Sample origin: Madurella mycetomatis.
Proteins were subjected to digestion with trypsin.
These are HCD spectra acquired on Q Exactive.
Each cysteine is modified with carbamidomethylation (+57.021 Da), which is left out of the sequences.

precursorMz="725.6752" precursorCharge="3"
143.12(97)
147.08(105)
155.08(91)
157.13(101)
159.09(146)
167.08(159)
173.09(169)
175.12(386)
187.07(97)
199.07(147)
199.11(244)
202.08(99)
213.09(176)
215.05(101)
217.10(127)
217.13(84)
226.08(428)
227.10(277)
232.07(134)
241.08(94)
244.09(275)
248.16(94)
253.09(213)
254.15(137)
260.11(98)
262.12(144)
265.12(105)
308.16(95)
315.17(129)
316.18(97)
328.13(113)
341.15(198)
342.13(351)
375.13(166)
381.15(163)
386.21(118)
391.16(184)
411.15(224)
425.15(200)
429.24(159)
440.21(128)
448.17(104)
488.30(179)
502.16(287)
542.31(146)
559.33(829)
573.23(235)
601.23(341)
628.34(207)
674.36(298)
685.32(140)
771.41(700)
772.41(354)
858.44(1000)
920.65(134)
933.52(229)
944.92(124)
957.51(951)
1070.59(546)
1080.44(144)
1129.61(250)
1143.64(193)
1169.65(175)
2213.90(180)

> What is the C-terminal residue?
It is arginine (R).

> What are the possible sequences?
ENFNPEDCVIVSPDAGGAKR (prob. 99%)

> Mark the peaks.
[(175.12, "y1"), (488.30, "y5"), (559.33, "y6"), (674.36, "y7"), (771.41, "y8"), (386.21, "y8(2+)"), (858.44, "y9"), (957.51, "y10"), (1070.59, "y11"), (1169.65, "y12"), (244.09, "b2"), (391.16, "b3"), (542.31, "y6-NH3"), (226.08, "b2-H2O"), (187.07, "int. DA"), (199.11, "int. PE-CO"), (213.09, "int. PD"), (227.10, "int. PE"), (260.11, "int. CV"), (262.12, "int. NF"), (341.15, "int. NPE"), (342.13, "int. PED"), (375.13, "int. DCV"), (502.16, "int. PEDC"), (601.23, "int. PEDCV")]

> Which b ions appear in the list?
b2 and b3.

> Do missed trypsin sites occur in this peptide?
After K19; 1 in total.